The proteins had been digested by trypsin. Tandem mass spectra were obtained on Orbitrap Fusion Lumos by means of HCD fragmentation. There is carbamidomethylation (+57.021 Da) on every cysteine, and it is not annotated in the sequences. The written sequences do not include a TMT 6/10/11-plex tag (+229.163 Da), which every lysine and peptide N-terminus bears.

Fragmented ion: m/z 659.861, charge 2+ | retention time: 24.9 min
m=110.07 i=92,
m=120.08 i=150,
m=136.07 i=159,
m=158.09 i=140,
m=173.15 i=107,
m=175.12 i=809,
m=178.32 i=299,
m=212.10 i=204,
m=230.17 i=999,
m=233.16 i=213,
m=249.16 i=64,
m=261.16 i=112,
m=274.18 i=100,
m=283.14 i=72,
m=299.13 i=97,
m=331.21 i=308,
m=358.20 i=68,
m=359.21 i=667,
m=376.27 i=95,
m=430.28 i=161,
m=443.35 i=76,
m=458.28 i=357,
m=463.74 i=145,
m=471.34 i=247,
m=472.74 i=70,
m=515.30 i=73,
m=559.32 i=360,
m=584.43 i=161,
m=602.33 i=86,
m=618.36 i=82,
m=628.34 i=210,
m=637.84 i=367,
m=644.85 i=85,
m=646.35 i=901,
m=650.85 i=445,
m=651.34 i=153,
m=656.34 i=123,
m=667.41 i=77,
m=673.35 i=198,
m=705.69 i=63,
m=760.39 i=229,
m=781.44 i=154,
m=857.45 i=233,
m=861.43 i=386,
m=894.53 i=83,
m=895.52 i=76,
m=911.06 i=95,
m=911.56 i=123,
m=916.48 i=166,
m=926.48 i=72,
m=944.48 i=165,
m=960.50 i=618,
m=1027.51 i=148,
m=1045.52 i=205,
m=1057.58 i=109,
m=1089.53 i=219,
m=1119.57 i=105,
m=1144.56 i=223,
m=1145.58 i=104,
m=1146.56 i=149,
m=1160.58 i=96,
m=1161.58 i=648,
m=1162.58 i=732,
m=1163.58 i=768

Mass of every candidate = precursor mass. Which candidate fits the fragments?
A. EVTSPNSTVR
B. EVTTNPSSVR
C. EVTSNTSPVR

Answer: A
Number of matched b and y ions: 13 for A, 9 for B and 11 for C.

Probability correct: 99%
Annotation: tag ion at 230.17, b4 at 646.35, y1 at 175.12, b1 at 359.21, y9 at 960.50, p-H2O(2+) at 650.85, y8 at 861.43, b3 at 559.32, b2 at 458.28, a1 at 331.21, b6 at 857.45, y7 at 760.39, b4-H2O at 628.34, b8 at 1045.52, PN internal at 212.10, y6 at 673.35, a7 at 916.48, b7 at 944.48, a2 at 430.28, y1-NH3 at 158.09, y6-NH3 at 656.34, y2 at 274.18, SPN internal at 299.13, a4 at 618.36, b7-H2O at 926.48, y3-NH3 at 358.20